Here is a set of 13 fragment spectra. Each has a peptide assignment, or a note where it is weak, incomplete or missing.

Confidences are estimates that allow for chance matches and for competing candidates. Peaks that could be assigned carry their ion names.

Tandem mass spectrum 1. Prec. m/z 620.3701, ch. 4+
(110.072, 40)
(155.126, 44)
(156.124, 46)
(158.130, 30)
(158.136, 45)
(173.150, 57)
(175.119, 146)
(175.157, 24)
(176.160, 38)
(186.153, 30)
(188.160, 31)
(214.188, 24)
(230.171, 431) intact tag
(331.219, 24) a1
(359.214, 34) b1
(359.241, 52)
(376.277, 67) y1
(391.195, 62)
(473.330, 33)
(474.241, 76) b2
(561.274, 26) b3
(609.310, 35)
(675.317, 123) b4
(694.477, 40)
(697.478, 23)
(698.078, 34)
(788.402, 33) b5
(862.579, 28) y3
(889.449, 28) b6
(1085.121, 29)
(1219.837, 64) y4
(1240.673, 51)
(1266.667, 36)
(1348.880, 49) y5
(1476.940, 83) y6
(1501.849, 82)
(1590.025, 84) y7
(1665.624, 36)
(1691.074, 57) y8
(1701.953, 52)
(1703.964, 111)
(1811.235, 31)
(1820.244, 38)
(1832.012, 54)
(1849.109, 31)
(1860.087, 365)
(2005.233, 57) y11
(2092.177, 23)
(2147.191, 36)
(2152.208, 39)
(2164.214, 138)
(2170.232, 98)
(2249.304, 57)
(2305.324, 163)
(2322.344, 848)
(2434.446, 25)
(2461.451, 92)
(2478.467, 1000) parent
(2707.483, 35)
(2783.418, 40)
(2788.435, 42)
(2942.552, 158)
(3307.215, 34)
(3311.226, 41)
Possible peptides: {"[TMT6plex]-EDSNLTLQEK[TMT6plex]K[TMT6plex]EK[TMT6plex]": "good"}
Molecular formula: C97[13C]16H192N22[15N]4O34; Neutral mass: 2477.451 Da

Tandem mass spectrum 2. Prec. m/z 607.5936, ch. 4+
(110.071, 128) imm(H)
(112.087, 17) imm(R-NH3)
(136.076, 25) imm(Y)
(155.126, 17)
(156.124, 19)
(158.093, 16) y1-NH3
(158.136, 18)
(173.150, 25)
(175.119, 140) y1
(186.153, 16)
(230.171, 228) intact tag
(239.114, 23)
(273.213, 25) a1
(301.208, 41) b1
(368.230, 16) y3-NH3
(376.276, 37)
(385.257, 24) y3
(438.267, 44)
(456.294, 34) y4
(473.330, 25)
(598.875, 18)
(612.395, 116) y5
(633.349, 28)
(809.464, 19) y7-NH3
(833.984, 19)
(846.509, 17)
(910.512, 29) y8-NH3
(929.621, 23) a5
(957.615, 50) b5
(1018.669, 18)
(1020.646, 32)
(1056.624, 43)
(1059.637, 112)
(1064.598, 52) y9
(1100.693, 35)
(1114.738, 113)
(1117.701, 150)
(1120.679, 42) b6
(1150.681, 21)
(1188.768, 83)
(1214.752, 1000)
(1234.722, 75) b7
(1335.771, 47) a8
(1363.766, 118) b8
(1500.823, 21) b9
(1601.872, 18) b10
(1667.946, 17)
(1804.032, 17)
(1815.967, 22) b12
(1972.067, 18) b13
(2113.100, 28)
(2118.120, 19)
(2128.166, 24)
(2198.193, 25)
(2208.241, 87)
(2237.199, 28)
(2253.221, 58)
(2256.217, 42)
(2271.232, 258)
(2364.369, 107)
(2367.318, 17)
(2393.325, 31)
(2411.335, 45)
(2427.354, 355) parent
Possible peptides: {"[TMT6plex]-AEK[TMT6plex]GLYNEHTVDRAPLR": "firm"}
Molecular formula: C101[13C]8H177N29[15N]2O31; Neutral mass: 2426.345 Da

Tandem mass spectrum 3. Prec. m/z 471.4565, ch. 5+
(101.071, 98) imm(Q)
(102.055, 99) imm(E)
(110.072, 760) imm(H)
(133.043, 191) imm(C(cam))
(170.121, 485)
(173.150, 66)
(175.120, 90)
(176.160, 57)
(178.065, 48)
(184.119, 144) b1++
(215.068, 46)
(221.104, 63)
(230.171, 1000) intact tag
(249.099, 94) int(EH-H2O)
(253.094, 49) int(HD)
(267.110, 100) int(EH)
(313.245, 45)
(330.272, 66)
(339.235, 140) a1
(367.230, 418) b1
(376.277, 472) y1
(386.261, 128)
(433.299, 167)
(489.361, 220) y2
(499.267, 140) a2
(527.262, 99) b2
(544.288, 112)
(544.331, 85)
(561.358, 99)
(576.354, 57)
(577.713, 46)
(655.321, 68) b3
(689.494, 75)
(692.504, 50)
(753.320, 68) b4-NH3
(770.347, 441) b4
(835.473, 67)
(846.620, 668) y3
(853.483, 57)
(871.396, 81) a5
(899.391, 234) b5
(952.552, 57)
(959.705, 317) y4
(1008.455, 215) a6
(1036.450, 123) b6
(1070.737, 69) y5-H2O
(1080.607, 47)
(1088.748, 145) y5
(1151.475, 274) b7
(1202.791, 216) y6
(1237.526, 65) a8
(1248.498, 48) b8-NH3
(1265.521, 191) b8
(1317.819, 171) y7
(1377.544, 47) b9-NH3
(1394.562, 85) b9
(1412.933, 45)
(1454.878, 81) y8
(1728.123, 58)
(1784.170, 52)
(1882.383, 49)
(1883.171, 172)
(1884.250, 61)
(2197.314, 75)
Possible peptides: {"[TMT6plex]-HC[Carbamidomethyl]QDEHDNEIK[TMT6plex]IK[TMT6plex]": "firm"}
Molecular formula: C92[13C]12H168N25[15N]3O31S; Neutral mass: 2352.246 Da

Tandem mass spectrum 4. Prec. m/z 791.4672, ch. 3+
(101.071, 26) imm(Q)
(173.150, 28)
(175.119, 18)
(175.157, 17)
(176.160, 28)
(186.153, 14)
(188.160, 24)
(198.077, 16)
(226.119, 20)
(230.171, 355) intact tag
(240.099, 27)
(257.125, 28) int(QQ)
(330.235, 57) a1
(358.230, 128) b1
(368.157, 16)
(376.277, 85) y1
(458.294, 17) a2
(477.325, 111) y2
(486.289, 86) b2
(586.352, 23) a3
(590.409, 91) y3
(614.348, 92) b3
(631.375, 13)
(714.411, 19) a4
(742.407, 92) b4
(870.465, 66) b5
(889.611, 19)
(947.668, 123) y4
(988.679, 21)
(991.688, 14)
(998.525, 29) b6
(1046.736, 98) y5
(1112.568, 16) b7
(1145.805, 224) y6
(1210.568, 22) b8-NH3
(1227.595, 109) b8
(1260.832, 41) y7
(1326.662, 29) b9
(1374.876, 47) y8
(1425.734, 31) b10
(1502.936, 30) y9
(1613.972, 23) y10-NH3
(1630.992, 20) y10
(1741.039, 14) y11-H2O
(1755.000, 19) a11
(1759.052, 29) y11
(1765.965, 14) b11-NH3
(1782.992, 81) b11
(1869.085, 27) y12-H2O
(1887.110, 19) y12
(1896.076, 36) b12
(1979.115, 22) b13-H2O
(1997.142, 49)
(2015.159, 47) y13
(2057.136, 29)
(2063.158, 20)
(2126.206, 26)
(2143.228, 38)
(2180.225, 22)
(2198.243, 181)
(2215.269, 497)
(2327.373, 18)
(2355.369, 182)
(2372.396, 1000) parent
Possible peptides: {"[TMT6plex]-QQQQQQNDVVK[TMT6plex]LTK[TMT6plex]": "firm"}
Molecular formula: C94[13C]12H181N26[15N]3O31; Neutral mass: 2371.380 Da

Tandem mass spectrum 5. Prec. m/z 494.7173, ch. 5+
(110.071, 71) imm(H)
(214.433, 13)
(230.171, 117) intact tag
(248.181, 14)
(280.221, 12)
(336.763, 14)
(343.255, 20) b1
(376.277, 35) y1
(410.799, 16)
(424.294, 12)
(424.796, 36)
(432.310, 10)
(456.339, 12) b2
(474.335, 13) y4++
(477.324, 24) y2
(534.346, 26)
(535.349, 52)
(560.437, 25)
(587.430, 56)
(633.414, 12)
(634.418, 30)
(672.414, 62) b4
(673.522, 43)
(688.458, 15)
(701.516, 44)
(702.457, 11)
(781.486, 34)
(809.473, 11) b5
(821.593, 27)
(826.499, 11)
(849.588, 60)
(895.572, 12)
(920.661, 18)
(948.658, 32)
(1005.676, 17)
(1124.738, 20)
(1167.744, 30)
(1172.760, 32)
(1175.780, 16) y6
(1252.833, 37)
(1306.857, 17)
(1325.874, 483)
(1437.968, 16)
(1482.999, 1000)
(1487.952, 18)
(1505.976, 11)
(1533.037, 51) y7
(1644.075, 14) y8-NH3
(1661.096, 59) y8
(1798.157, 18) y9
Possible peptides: {"[TMT6plex]-ILTDHQK[TMT6plex]EVLK[TMT6plex]TK[TMT6plex]": "good"}
Molecular formula: C101[13C]16H201N23[15N]4O29; Neutral mass: 2468.550 Da

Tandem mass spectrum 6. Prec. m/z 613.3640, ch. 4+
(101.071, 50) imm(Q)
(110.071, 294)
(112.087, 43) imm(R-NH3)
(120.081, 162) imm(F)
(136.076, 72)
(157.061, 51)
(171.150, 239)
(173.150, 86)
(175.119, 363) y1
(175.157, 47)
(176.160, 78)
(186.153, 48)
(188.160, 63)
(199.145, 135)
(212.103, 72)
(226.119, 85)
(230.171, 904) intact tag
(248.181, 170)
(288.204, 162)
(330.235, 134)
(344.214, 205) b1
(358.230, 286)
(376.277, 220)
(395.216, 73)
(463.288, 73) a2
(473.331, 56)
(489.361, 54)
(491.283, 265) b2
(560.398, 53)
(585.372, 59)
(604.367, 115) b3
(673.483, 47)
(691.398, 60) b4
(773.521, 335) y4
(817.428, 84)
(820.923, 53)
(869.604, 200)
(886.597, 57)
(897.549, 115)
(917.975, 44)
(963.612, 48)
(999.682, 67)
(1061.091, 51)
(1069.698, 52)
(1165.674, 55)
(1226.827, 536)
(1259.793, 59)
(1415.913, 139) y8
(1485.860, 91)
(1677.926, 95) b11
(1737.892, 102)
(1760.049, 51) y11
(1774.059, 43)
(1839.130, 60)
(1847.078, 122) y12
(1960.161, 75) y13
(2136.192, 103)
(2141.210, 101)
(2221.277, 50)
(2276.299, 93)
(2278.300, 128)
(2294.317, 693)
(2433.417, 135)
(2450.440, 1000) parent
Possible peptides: {"[TMT6plex]-NFLSTNEGK[TMT6plex]LDK[TMT6plex]LQR": "firm"}
Molecular formula: C100[13C]12H187N26[15N]3O31; Neutral mass: 2449.427 Da

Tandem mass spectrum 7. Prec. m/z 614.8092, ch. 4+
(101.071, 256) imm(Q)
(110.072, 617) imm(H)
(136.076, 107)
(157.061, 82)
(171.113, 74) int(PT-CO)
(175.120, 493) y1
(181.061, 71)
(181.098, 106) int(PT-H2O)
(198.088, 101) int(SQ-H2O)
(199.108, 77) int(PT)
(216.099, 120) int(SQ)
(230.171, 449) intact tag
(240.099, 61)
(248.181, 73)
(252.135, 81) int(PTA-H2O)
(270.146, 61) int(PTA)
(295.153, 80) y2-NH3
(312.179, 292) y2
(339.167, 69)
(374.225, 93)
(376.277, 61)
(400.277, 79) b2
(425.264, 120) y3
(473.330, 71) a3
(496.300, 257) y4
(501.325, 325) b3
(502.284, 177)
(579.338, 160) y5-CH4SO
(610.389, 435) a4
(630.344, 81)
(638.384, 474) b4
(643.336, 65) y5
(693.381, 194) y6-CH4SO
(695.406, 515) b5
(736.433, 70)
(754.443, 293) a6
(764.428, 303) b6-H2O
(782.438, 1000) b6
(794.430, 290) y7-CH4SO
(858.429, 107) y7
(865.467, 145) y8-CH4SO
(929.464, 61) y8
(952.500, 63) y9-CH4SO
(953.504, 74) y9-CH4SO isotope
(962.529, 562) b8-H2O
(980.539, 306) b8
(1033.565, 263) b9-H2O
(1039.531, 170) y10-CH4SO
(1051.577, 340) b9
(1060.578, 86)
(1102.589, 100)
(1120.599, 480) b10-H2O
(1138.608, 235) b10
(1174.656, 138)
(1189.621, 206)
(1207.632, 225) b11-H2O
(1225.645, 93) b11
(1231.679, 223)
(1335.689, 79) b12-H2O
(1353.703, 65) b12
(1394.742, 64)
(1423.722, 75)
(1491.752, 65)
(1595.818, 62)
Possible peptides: {"[TMT6plex]-LGTHGSPTASSQSSATNM[Oxidation]AIHR": "firm"}
Molecular formula: C97[13C]4H167N32[15N]O36S; Neutral mass: 2455.208 Da

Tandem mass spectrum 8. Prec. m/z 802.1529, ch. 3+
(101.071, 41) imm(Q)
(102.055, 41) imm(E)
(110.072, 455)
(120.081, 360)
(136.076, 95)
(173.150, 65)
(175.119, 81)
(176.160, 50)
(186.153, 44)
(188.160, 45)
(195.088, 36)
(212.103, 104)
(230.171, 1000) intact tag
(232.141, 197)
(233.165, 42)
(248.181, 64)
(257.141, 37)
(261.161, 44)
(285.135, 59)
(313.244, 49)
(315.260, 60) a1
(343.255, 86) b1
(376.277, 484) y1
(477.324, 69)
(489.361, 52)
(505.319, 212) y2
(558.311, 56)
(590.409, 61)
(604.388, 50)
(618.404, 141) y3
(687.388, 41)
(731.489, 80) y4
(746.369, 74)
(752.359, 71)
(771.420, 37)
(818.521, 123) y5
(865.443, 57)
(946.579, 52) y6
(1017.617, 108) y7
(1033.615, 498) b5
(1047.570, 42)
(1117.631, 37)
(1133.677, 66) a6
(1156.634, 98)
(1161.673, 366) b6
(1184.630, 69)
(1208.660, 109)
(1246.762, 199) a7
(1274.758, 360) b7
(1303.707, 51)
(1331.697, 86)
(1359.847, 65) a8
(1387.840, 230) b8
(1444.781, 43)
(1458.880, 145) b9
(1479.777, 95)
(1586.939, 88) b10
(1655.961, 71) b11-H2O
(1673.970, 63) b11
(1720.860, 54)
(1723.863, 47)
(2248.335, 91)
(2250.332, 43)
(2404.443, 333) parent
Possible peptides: {"[TMT6plex]-LSMK[TMT6plex]DQLIAQSLLEK[TMT6plex]": "firm"}
Molecular formula: C99[13C]12H193N22[15N]3O30S; Neutral mass: 2403.437 Da

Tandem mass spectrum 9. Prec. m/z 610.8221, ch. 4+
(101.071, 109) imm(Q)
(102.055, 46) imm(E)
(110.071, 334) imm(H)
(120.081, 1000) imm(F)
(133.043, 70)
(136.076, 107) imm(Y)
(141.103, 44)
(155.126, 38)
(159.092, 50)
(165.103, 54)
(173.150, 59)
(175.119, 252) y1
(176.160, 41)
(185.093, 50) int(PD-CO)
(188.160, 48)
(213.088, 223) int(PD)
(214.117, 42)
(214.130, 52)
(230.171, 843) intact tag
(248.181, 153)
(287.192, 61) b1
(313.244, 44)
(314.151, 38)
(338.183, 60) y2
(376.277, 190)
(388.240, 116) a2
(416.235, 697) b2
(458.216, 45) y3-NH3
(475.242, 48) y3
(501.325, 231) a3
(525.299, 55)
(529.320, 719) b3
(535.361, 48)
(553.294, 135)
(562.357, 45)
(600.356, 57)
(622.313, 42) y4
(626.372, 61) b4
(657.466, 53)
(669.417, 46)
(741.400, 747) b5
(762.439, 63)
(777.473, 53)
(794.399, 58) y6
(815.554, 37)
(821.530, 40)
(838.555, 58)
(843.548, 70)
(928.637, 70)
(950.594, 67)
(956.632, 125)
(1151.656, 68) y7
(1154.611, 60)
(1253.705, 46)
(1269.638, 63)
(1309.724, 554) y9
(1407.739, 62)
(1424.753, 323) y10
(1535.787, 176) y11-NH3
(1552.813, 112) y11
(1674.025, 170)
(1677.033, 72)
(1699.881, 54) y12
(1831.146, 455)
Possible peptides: {"[TMT6plex]-GELPDFQDGTK[TMT6plex]ATFHYR": "firm"}
Molecular formula: C105[13C]8H168N26[15N]2O32; Neutral mass: 2439.259 Da

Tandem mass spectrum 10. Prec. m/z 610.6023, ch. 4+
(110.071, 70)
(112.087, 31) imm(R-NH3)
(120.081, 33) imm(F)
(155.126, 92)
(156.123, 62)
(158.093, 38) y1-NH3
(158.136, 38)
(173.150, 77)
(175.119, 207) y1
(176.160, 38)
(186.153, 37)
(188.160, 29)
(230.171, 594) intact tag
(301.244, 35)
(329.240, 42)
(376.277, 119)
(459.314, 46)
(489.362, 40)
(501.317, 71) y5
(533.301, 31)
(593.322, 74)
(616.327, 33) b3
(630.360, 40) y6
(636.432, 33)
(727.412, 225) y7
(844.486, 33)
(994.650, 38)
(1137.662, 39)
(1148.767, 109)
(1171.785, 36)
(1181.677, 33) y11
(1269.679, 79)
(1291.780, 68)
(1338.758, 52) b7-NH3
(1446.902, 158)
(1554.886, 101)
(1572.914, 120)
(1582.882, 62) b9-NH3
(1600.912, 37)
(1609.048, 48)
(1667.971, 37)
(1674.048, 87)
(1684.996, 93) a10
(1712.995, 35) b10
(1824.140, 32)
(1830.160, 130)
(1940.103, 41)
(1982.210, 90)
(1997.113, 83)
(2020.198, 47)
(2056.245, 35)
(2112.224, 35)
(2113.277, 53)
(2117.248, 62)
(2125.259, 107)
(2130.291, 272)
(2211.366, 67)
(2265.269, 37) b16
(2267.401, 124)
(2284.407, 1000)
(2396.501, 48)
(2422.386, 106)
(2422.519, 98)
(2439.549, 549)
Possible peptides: {"[TMT6plex]-RDDK[TMT6plex]ERPPFIPEGVVAR": "good"}
Molecular formula: C103[13C]8H181N29[15N]2O30; Neutral mass: 2438.380 Da

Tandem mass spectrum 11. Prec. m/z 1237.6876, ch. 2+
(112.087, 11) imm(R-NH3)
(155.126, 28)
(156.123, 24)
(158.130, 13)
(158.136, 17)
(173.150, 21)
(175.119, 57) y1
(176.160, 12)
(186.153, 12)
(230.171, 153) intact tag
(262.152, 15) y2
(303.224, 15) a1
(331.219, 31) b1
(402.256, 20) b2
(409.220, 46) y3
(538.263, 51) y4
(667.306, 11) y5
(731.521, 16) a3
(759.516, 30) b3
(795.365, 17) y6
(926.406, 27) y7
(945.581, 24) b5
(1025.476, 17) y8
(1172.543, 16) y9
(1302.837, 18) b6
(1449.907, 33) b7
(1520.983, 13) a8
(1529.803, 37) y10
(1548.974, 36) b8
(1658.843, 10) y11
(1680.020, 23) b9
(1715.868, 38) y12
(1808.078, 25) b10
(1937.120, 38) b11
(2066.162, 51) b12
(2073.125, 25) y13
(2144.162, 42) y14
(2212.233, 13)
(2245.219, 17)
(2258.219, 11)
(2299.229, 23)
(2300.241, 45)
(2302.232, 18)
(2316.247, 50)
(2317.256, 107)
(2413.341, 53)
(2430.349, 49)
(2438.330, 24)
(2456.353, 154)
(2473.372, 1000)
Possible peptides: {"[TMT6plex]-TAK[TMT6plex]GEK[TMT6plex]FVMQEEFSR": "firm"}
Molecular formula: C102[13C]12H183N24[15N]3O31S; Neutral mass: 2473.361 Da

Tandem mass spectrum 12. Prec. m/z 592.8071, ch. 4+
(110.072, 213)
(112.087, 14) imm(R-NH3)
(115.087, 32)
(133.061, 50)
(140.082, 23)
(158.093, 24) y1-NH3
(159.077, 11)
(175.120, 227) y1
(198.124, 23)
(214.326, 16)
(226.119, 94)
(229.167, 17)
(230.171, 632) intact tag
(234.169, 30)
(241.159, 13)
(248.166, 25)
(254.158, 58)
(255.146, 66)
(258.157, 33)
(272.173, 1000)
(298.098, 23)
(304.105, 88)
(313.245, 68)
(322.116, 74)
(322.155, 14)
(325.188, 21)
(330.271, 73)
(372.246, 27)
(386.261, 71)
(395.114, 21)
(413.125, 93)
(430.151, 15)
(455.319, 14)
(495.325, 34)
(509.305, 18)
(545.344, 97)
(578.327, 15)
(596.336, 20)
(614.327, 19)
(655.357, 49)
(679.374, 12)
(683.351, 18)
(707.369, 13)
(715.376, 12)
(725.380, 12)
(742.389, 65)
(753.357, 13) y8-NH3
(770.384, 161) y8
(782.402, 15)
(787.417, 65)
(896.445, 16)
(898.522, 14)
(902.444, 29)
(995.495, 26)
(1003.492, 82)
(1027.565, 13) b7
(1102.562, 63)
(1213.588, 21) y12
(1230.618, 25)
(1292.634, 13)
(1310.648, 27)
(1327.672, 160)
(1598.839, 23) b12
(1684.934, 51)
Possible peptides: {"[TMT6plex]-ELQEGLQQEASRPGAPGSER": "tentative"}
Neutral mass: 2367.199 Da

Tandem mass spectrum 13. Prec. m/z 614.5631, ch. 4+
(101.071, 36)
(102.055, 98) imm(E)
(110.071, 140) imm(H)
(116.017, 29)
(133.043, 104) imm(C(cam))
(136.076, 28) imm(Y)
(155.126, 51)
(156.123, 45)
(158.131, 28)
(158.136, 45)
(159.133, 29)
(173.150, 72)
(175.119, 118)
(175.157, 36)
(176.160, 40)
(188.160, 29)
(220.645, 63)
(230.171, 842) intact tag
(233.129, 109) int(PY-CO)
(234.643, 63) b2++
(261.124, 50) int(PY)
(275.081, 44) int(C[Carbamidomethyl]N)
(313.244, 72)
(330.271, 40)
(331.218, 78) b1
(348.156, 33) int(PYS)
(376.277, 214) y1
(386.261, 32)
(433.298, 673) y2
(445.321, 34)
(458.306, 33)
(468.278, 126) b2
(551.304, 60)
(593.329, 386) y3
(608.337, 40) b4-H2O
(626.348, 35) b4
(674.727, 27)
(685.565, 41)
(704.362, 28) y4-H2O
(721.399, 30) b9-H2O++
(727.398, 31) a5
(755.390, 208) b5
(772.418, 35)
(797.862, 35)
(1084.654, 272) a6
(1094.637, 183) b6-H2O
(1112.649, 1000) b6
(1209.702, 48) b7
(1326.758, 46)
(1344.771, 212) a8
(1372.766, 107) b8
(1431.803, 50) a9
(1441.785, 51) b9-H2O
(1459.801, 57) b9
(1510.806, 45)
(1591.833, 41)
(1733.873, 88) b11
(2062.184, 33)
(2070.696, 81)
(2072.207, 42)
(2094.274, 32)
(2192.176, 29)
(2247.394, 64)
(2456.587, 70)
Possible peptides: {"[TMT6plex]-THTGEK[TMT6plex]PYSC[Carbamidomethyl]NEC[Carbamidomethyl]GK[TMT6plex]": "firm"}
Molecular formula: C95[13C]12H170N25[15N]3O33S2; Neutral mass: 2454.223 Da

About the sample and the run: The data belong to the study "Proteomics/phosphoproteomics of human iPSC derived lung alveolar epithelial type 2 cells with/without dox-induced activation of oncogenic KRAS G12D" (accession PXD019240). Source species: Homo sapiens. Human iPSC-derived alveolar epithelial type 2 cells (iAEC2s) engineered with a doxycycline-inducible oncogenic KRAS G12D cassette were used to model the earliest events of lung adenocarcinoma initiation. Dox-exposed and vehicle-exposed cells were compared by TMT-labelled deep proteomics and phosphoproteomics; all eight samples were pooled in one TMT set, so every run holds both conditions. Digested with trypsin. Measurements were performed with Q Exactive HF-X as the instrument. Note that fragments of known charge are reported as if singly charged.